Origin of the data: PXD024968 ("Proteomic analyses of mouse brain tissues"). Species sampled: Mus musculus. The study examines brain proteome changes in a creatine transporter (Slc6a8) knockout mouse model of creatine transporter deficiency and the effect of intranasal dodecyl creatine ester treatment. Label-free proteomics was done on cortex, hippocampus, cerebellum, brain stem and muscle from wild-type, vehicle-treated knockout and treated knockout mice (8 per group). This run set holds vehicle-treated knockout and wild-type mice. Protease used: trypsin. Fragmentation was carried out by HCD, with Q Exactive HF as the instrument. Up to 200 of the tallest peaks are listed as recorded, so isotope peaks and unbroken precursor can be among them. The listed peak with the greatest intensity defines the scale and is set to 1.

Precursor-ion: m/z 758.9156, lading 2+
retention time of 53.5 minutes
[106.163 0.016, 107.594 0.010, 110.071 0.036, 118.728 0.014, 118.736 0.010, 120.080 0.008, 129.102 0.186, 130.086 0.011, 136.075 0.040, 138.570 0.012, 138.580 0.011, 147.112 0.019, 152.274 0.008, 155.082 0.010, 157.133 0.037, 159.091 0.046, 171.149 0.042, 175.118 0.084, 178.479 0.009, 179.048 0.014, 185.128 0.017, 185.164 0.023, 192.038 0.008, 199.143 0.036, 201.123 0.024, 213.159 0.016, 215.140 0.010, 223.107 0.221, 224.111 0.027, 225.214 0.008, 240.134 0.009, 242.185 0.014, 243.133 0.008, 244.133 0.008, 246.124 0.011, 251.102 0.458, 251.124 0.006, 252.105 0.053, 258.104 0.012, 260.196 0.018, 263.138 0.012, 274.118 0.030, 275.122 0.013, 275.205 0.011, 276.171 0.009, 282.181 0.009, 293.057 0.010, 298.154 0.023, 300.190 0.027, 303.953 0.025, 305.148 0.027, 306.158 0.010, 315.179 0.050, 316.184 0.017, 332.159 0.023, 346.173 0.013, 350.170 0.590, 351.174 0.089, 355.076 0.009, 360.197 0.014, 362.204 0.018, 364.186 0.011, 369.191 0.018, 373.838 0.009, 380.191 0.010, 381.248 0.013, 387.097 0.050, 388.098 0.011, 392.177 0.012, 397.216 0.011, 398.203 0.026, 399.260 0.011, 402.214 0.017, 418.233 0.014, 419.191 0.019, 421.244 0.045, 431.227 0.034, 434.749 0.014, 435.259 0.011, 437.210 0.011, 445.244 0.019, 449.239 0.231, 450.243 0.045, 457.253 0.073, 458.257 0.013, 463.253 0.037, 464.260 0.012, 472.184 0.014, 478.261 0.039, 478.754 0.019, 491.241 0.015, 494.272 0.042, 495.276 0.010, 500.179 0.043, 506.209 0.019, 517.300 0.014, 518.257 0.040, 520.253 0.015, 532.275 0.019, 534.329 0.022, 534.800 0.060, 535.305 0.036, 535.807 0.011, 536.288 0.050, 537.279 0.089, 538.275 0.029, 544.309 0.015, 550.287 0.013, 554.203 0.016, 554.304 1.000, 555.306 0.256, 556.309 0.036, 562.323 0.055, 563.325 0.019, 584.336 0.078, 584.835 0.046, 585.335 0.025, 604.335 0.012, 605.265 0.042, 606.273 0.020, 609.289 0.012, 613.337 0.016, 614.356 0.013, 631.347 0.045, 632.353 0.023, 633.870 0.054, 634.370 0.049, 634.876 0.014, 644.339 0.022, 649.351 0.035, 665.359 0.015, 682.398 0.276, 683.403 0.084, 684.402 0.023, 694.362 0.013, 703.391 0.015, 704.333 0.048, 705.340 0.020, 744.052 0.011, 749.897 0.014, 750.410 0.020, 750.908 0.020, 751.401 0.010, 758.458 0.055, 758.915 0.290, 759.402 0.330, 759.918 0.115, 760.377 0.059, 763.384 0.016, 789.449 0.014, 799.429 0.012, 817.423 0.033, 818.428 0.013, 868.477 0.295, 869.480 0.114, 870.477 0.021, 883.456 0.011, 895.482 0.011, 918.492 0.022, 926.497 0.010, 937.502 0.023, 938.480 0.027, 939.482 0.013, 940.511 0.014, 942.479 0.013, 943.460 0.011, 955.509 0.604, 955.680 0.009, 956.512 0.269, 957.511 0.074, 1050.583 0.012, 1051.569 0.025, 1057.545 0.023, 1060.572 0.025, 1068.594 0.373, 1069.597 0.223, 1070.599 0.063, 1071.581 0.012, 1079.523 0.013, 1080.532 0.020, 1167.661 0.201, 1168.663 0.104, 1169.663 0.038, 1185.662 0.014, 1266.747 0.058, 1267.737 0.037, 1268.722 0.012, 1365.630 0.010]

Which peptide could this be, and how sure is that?
SYVVLSWKPPGQR
P(correct): 99%

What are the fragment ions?
y5 (554.304), y8 (955.509), b3 (350.170), b2 (251.102), y9 (1068.594), y7 (868.477), precursor^2+ (758.915), y6 (682.398), y8 13C (956.512), y5 13C (555.306), b4 (449.239), y9 13C (1069.597), a2 (223.107), y10 (1167.661), y7 13C (869.480), y10 13C (1168.663), b3 13C (351.174), y5-NH3 (537.279), y1 (175.118), y6 13C (683.403), y10^2+ (584.336), y8 13C2 (957.511), y4 (457.253), y9 13C2 (1070.599), y9^2+ (534.800), b5 (562.323), y11^2+ (633.870), b2 13C (252.105), internal-WK (315.179), y11^2+ 13C (634.370), Imm-W (159.091), y10^2+ 13C (584.835), a4 (421.244), b6-H2O (631.347), b4 13C (450.243), internal-VV-CO (171.149), Imm-Y (136.075), y8^2+ (478.261), y10 13C2 (1169.663), y9^2+ 13C (535.305), y5 13C2 (556.309), internal-VV (199.143), b6 (649.351), b4-H2O (431.227), b7-H2O (817.423), internal-SW (274.118), a2 13C (224.111), internal-VLS (300.190), y8-NH3 (938.480), y10^2+ 13C2 (585.335), b9 (1060.572), y9-NH3 (1051.569), internal-LS (201.123), b3-H2O (332.159), b6-H2O 13C (632.353), y6 13C2 (684.402), internal-VL-CO (185.164), y8-H2O (937.502), a5 (534.329), y7 13C2 (870.477), precursor-NH3^2+ 13C (750.908), precursor-NH3^2+ (750.410), b5 13C (563.325), internal-YVV (362.204), internal-SWK (402.214), internal-WK 13C (316.184), internal-VL (213.159), b5-H2O (544.309), y11^2+ 13C2 (634.876), y3 (360.197), internal-SW 13C (275.122), b7-H2O 13C (818.428), y4 13C (458.257), y8-NH3 13C (939.482), y9-H2O (1050.583), internal-YV (263.138), y9^2+ 13C2 (535.807), internal-VVLS (399.260), internal-SW-CO (246.124), internal-PPGQ (380.191), internal-PG (155.082), internal-VLS-H2O (282.181)

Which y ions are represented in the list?
y1, y3, y4, y5, y6, y7, y8, y9, y10 and y11.

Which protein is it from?
Myomesin-1 (Myom1, Q62234), residues 632 to 644.

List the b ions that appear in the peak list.
b2, b3, b4, b5, b6 and b9.

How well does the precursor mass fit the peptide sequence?
That is an error of -2.1 ppm, since the calculated m/z is 758.9172.